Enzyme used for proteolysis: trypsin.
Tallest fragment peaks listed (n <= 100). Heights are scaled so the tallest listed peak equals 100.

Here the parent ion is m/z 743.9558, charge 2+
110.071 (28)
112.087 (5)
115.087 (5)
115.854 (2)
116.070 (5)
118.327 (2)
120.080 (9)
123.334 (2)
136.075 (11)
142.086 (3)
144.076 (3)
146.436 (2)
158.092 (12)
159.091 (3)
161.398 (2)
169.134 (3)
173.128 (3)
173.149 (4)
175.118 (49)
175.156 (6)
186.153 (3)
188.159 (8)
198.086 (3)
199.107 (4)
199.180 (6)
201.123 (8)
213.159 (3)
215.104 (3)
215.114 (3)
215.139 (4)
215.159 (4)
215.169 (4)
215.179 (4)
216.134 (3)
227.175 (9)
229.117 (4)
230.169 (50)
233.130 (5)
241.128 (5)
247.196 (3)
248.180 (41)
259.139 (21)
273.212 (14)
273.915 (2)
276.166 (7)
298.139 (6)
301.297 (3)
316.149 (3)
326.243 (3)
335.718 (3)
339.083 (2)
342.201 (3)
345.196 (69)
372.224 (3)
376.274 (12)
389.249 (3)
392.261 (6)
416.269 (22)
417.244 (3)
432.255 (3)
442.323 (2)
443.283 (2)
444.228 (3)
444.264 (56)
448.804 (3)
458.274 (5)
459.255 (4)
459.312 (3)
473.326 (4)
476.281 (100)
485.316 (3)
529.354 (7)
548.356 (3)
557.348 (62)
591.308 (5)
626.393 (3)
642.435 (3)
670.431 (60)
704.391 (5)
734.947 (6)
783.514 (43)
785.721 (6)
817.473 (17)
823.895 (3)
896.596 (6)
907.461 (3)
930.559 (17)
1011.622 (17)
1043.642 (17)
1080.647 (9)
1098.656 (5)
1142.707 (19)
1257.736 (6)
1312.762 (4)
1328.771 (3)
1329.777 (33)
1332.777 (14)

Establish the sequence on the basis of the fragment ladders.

With m/z 743.9558 and charge 2+, the precursor has a neutral mass of 1485.897 Da.

y series, read from the C-terminus, beginning at water plus a proton (19.018):
y1 175.118: +156.100 = R
y2 276.166: +101.048 = T
y3 389.249: +113.083 = L/I
y4 476.281: +87.032 = S
y5 591.308: +115.027 = D
y6 704.391: +113.083 = L/I
y7 817.473: +113.082 = L/I
y8 930.559: +113.086 = L/I
y9 1043.642: +113.083 = L/I
y10 1142.707: +99.065 = V
Delta (MH+ - last y): 344.20 = D with the terminal +229.16

b series, reading in from the N-terminus, initial value a proton (1.007):
b1 345.196: +344.189 = D with the terminal +229.16
b2 444.264: +99.068 = V
b3 557.348: +113.084 = L/I
b4 670.431: +113.083 = L/I
b5 783.514: +113.083 = L/I
b6 896.596: +113.082 = L/I
b7 1011.622: +115.026 = D
b8 1098.656: +87.034 = S
Going from the last b ion to the whole peptide (MH+ minus water): 370.24 = an open gap

The matched sequence, [TMT6plex]-DVIILLDSITR, has a theoretical mass of 1485.897 Da. Telling L from I takes more than these masses.

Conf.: 0.99
Marked peaks: 112.087 = R-NH3 immonium | 158.092 = y1-NH3 | 173.128 = internal SI-CO | 175.118 = y1 | 199.180 = internal II-CO | 201.123 = internal SI | 213.159 = internal VI | 215.139 = internal IT | 227.175 = internal II | 229.117 = internal LD | 230.169 = cleaved tag | 259.139 = y2-NH3 | 276.166 = y2 | 298.139 = internal LDS-H2O | 316.149 = internal LDS | 326.243 = internal VII | 342.201 = internal LLD | 345.196 = b1 | 372.224 = y3-NH3 | 389.249 = y3 | 416.269 = a2 | 444.264 = b2 | 458.274 = y4-H2O | 459.255 = y4-NH3 | 476.281 = y4 | 529.354 = a3 | 557.348 = b3 | 591.308 = y5 | 642.435 = a4 | 670.431 = b4 | 704.391 = y6 | 734.947 = parent-H2O 2+ | 783.514 = b5 | 817.473 = y7 | 896.596 = b6 | 930.559 = y8 | 1011.622 = b7 | 1043.642 = y9 | 1080.647 = b8-H2O | 1098.656 = b8 | 1142.707 = y10